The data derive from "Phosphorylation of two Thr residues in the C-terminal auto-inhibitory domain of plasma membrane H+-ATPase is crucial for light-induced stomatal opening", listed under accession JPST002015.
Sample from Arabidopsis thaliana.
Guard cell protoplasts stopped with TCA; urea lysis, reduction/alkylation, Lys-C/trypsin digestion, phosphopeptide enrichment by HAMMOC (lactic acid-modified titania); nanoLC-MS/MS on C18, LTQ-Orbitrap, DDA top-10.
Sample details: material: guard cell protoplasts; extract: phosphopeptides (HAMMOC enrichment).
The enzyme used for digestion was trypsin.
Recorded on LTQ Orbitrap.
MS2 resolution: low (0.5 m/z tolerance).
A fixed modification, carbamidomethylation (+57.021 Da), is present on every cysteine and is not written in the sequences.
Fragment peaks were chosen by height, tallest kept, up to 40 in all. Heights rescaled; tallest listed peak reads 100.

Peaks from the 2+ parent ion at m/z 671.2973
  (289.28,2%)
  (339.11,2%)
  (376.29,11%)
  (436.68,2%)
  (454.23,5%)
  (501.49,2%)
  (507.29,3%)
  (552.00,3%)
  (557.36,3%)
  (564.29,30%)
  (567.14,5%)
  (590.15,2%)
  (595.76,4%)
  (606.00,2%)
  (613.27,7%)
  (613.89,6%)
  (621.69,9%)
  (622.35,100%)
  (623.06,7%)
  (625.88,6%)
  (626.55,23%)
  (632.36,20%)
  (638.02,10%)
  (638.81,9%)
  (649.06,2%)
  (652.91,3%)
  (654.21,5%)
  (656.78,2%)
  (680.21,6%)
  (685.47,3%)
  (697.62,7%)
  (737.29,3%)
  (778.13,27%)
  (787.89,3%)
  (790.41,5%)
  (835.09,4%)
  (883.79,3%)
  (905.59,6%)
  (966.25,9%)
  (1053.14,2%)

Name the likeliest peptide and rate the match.
[Acetyl]-S[Phospho]NIDLIGMSNR
Certainty: 99%
Next best: nothing close

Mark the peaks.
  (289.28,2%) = y2
  (339.11,2%) = b3-H3PO4
  (376.29,11%) = y3
  (436.68,2%) = unknown
  (454.23,5%) = b4-H3PO4
  (501.49,2%) = unknown
  (507.29,3%) = y4
  (552.00,3%) = b4
  (557.36,3%) = unknown
  (564.29,30%) = y5
  (567.14,5%) = b5-H3PO4
  (590.15,2%) = unknown
  (595.76,4%) = unknown
  (606.00,2%) = unknown
  (613.27,7%) = unknown
  (613.89,6%) = unknown
  (621.69,9%) = unknown
  (622.35,100%) = precursor-H3PO4++
  (623.06,7%) = unknown
  (625.88,6%) = unknown
  (626.55,23%) = unknown
  (632.36,20%) = unknown
  (638.02,10%) = unknown
  (638.81,9%) = unknown
  (649.06,2%) = unknown
  (652.91,3%) = unknown
  (654.21,5%) = unknown
  (656.78,2%) = unknown
  (680.21,6%) = b6-H3PO4
  (685.47,3%) = unknown
  (697.62,7%) = unknown
  (737.29,3%) = b7-H3PO4
  (778.13,27%) = b6
  (787.89,3%) = unknown
  (790.41,5%) = y7
  (835.09,4%) = unknown
  (883.79,3%) = unknown
  (905.59,6%) = y8
  (966.25,9%) = b8
  (1053.14,2%) = unknown

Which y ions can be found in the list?
y2, y3, y4, y5, y7 and y8.

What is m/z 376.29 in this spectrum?
The peak at m/z 376.29 is the ion y3, which here means the last 3 residues (SNR), charge 1+.

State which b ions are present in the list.
b4, b6 and b8.